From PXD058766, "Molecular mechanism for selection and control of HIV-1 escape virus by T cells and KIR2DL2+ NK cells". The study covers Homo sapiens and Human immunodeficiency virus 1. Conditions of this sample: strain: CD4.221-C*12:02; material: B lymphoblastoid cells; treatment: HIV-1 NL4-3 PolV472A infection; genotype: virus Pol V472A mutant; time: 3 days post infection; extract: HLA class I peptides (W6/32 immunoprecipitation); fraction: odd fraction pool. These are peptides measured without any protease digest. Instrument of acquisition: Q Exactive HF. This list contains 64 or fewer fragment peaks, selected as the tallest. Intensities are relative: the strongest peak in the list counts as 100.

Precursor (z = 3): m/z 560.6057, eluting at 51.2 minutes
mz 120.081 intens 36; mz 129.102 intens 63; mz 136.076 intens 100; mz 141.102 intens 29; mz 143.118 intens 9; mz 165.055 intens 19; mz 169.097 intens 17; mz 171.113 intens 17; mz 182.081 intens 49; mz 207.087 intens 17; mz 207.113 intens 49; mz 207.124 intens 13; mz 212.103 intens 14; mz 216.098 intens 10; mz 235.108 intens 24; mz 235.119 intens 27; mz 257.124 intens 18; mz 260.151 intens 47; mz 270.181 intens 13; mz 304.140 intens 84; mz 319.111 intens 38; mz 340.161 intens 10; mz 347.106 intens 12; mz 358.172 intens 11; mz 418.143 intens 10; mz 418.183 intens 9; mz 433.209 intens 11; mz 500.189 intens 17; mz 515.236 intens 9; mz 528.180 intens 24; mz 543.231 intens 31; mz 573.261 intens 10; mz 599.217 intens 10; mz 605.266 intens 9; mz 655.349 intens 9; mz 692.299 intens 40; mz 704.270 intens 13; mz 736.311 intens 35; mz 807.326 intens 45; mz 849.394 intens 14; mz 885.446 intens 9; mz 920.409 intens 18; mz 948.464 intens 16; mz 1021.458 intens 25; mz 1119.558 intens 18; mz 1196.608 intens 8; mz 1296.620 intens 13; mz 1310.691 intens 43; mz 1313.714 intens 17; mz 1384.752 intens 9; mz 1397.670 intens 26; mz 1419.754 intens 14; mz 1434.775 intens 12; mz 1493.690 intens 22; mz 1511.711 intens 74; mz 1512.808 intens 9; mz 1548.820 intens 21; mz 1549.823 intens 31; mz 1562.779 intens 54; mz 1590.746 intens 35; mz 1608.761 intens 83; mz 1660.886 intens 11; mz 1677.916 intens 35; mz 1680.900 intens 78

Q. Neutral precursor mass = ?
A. Applying (m/z − 1.00728) × 3 yields 1678.795 Da.

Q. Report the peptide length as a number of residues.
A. A total of 14 residues.

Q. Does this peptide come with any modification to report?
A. Negative.

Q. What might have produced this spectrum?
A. {"APNTFKTLDSWRDE": "99%"}

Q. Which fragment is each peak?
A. {"120.081": "Imm-F", "141.102": "a2", "169.097": "b2", "605.266": "y4", "692.299": "y5", "807.326": "y6", "920.409": "y7", "1021.458": "y8", "1296.620": "y10", "1397.670": "y11", "1493.690": "y12-H2O", "1511.711": "y12", "1590.746": "y13-H2O", "1608.761": "y13"}

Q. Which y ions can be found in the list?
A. y4, y5, y6, y7, y8, y10, y11, y12 and y13.